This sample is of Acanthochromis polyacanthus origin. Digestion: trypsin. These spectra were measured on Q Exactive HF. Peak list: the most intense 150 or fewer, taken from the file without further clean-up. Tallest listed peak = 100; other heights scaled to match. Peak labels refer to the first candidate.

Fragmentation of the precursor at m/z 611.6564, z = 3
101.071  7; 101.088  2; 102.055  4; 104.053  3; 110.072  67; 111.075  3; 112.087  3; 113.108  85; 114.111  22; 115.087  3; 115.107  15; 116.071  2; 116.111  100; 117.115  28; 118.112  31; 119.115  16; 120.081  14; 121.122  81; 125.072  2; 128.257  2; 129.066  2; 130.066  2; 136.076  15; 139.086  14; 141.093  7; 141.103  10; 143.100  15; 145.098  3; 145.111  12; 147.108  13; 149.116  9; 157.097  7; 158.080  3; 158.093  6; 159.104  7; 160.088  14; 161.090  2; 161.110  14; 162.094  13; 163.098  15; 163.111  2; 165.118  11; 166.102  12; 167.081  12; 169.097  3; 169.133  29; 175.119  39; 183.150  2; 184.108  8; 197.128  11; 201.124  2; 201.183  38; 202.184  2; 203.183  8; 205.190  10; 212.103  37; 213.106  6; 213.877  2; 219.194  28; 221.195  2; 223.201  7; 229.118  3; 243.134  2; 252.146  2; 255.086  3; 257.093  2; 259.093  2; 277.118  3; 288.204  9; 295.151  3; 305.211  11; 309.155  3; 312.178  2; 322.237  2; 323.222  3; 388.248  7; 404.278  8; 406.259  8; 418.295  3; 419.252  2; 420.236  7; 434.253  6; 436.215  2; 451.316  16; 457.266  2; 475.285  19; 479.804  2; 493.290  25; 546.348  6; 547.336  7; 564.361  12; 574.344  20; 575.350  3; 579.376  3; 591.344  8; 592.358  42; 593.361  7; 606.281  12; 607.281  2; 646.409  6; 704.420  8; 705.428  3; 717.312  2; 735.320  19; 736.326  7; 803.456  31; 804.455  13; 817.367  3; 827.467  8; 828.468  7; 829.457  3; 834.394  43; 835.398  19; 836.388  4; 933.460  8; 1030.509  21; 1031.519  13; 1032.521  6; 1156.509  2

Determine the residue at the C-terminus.
Arginine (R)

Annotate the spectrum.
175.119 is y1 +R; 312.178 is y2 +H; 606.281 is y4 +MY; 735.320 is y5 +E; 834.394 is y6 +V; 933.460 is y7 +V; 1030.509 is y8 +P; 406.259 is b1 +[+304.2054]-T; 493.290 is b2 +S; 592.358 is b3 +V; 803.456 is b5 +PN; 158.093 is y1-NH3; 295.151 is y2-NH3; 717.312 is y5-H2O; 817.367 is y6-NH3; 475.285 is b2-H2O; 574.344 is b3-H2O; 564.361 is a3; 169.133 is internal VP-CO; 184.108 is internal PN-CO; 197.128 is internal VP; 201.124 is internal VE-CO; 212.103 is internal PN; 229.118 is internal VE; 309.155 is internal PNP; 102.055 is Imm-E; 104.053 is Imm-M; 110.072 is Imm-H; 112.087 is Imm-R-NH3; 136.076 is Imm-Y; 305.211 is tag ion; 113.108 is reporter ion; 114.111 is reporter ion; 115.107 is reporter ion; 116.111 is reporter ion; 117.115 is reporter ion; 118.112 is reporter ion; 119.115 is reporter ion; 121.122 is reporter ion; 111.075 is Imm-H iso1; 213.106 is internal PN iso1; 575.350 is b3-H2O iso1; 593.361 is b3 iso1; 607.281 is y4 iso1; 736.326 is y5 iso1; 804.455 is b5 iso1; 835.398 is y6 iso1; 1031.519 is y8 iso1; 1032.521 is y8 iso2

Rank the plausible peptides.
{"[+304.2054]-TSVPNPVVEMYHR": 0.99}

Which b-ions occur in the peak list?
b1, b2, b3 and b5.

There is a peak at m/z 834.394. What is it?
m/z 834.394 is due to y6, that is, the last 6 residues (VEMYHR), charge 1+.